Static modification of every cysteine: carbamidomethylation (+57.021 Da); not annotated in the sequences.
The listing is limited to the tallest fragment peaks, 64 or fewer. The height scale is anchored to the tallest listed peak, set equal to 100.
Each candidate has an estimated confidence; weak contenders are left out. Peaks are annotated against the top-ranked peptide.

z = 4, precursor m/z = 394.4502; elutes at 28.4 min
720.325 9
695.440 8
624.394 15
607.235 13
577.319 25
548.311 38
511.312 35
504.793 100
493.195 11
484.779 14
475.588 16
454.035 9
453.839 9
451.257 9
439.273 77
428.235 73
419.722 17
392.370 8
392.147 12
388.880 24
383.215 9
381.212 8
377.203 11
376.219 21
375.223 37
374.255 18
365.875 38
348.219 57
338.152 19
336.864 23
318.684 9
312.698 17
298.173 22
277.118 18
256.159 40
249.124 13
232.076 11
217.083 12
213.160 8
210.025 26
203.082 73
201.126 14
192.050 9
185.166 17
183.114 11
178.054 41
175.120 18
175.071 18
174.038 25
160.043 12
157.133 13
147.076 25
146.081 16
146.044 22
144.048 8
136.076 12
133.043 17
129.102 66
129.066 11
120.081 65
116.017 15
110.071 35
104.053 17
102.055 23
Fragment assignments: 428.235 [y7^2], 120.081 [immonium F], 348.219 [y6^2], 256.159 [y4^2], 110.071 [immonium H], 511.312 [y4], 102.055 [immonium E], 175.120 [y1], 277.118 [b2], 374.255 [y3], 133.043 [immonium C(cam)], 419.722 [y7-NH3^2], 312.698 [y5^2], 624.394 [y5], 484.779 [y8^2], 607.235 [b5], 249.124 [a2], 392.147 [b3], 493.195 [b4], 720.325 [b6], 695.440 [y6]
First choice: FEDTNLCAIHAKR 0.99
Elemental formula: C67H107N21O21S | Calculated mass: 1573.7671 Da | Cleavages seen: 10 of 12 | Observed mass: 1573.772 Da | Order not fixed by the main ion series: F1-E2, A11-K12

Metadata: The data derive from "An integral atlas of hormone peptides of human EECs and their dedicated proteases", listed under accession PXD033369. Sampled organism(s): Homo sapiens. Conditions of this sample: genotype: wild type. The experiment did not involve protease digestion of the sample. Spectra were acquired on Orbitrap Exploris 480.